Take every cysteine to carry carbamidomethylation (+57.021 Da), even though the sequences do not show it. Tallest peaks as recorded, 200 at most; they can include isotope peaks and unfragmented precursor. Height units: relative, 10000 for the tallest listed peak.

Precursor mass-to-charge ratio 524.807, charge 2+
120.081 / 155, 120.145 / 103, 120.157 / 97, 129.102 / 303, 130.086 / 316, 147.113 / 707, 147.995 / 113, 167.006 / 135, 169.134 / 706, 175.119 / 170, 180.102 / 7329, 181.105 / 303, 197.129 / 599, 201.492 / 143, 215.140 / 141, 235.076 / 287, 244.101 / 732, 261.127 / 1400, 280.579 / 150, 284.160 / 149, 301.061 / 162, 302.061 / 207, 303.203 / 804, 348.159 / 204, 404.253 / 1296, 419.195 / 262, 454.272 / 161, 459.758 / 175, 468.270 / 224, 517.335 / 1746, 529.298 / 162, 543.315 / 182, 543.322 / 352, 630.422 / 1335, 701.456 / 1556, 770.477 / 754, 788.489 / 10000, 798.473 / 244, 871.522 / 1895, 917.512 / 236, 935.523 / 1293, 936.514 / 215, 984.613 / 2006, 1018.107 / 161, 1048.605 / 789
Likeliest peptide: LM(ox)SAILTGVK
Chance of being right: 99%
Close rivals: none in contention
Modifications: oxidation on M2 | Calculated mass: 1047.5998 Da | Matched intensity: 65% | Order not shown by the fragments: G8-V9
Fragment annotation: 129.102 y1-H2O | 130.086 y1-NH3 | 147.113 y1 | 197.129 b2-CH4SO | 215.140 int LT | 235.076 int M(ox)S | 261.127 b2 | 284.160 b3-CH4SO | 303.203 y3 | 348.159 b3 | 404.253 y4 | 419.195 b4 | 468.270 y9(2+) | 517.335 y5 | 630.422 y6 | 701.456 y7 | 770.477 y8-H2O | 788.489 y8 | 871.522 y9-CH4SO | 917.512 y9-H2O | 935.523 y9 | 1048.605 precursor

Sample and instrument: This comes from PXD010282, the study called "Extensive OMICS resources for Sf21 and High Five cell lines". The study's record names Spodoptera frugiperda and Trichoplusia ni. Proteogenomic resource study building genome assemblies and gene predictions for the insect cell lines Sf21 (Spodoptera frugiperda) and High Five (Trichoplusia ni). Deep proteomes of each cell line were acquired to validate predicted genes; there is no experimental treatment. Experimental condition: strain: High Five; material: cells; extract: tryptic peptides, high pH reversed-phase prefractionated; method: MaxQuant Andromeda peak list, HCD FTMS. The proteins had been digested by trypsin. Where isotope peaks gave a fragment's charge, it was converted to its singly charged m/z.